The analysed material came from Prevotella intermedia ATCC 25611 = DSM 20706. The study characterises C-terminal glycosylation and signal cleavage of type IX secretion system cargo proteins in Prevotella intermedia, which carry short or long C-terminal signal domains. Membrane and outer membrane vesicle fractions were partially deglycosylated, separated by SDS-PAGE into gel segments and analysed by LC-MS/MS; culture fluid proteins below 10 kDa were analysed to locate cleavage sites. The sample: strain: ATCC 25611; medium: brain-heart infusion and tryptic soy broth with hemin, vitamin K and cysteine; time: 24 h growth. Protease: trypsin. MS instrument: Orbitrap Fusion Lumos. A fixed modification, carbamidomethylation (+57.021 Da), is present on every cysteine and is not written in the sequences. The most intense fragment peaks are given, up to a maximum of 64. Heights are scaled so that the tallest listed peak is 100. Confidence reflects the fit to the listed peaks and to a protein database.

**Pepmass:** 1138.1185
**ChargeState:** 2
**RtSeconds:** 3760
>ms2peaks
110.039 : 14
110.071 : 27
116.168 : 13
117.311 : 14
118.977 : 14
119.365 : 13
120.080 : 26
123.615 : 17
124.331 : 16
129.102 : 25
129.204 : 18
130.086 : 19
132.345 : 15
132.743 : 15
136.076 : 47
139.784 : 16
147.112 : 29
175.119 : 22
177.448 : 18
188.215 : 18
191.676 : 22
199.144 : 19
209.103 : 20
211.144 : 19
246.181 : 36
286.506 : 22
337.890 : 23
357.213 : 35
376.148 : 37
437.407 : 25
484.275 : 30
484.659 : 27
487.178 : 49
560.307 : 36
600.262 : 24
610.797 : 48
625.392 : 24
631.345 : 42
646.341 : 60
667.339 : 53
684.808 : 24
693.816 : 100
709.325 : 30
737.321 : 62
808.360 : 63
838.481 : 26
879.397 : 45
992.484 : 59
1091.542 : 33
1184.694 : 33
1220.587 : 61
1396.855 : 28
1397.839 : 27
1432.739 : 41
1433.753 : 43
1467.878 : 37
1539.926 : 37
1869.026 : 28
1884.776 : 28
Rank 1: DENQLHAAIVEIVVLANAEVK (very strong)
Modified residues: none; Chemical formula: C100H167N27O33; Calculated monoisotopic mass: 2274.2220 Da; Precursor error: +0.2 ppm; Explained intensity: 55%; Bond coverage: 14 of 20; Precursor neutral mass: 2274.222 Da; Residues whose order the peaks leave open: D1-Q4, V14-L15, N17-E19
Fragment ions: 110.071 is imm. H | 129.102 is y1-18 | 130.086 is y1-17 | 147.112 is y1 | 199.144 is int(VV) | 209.103 is int(HA) | 246.181 is y2 | 357.213 is y3-18 | 487.178 is b4 | 560.307 is y5 | 600.262 is b5 | 610.797 is b11(2+) | 631.345 is y6 | 667.339 is b12(2+) | 709.325 is a6 | 737.321 is b6 | 808.360 is b7 | 838.481 is y16(2+) | 879.397 is b8 | 992.484 is b9 | 1091.542 is b10 | 1184.694 is y11 | 1220.587 is b11 | 1396.855 is y13 | 1432.739 is b13 | 1433.753 is b13 isotope | 1467.878 is y14